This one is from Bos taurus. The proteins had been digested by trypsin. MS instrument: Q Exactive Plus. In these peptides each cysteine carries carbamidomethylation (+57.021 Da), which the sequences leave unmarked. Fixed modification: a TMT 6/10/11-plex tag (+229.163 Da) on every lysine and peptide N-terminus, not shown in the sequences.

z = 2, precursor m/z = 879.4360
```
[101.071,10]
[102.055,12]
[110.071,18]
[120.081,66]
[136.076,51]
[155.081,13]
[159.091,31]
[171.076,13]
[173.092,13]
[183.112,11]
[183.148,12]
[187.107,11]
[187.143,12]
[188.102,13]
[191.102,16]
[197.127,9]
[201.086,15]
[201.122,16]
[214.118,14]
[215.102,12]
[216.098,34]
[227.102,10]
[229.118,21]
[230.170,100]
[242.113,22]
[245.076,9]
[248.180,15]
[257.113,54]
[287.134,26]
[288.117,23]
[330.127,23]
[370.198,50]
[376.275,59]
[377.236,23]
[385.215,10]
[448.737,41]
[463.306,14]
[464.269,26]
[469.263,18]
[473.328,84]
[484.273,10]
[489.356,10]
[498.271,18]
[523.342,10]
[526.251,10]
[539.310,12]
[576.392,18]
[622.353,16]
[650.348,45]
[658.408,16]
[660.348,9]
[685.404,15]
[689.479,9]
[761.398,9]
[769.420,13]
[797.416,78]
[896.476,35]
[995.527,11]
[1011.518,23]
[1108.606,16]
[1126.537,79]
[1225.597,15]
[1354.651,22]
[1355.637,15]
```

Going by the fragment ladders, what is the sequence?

Neutral mass 1756.857 Da (precursor m/z 879.4360, 2+).

Take a proton (1.007) as the start and read the b series from the N-terminus:
b1 377.236: +376.229 = F with the terminal +229.16
b2 464.269: +87.033 = S
b3 650.348: +186.079 = W
b4 797.416: +147.068 = F
b5 896.476: +99.060 = V
b6 1011.518: +115.042 = D
b7 1126.537: +115.019 = D
b8 1225.597: +99.060 = V
b9 1354.651: +129.054 = E
Difference between MH+ less water and the last b ion: 385.20 = residues left unassigned

These steps get as far as FSWFVDDVE<385.20>, leaving the gaps open.

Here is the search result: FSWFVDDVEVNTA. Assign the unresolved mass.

385.20 Da is VNTA, whose residues add up to 385.196.
The whole peptide comes to 1756.851 Da, against 1756.857 measured.

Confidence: 99%
Ions assigned:
| m/z | ion |
|---|---|
| 102.06 | E immonium |
| 120.08 | F immonium |
| 159.09 | W immonium |
| 173.09 | y2-H2O |
| 191.10 | y2 |
| 230.17 | tag ion |
| 287.13 | y3-H2O |
| 288.12 | y3-NH3 |
| 330.13 | internal-VDD |
| 377.24 | b1 |
| 464.27 | b2 |
| 622.35 | a3 |
| 650.35 | b3 |
| 769.42 | a4 |
| 797.42 | b4 |
| 896.48 | b5 |
| 1011.52 | b6 |
| 1126.54 | b7 |
| 1225.60 | b8 |
| 1354.65 | b9 |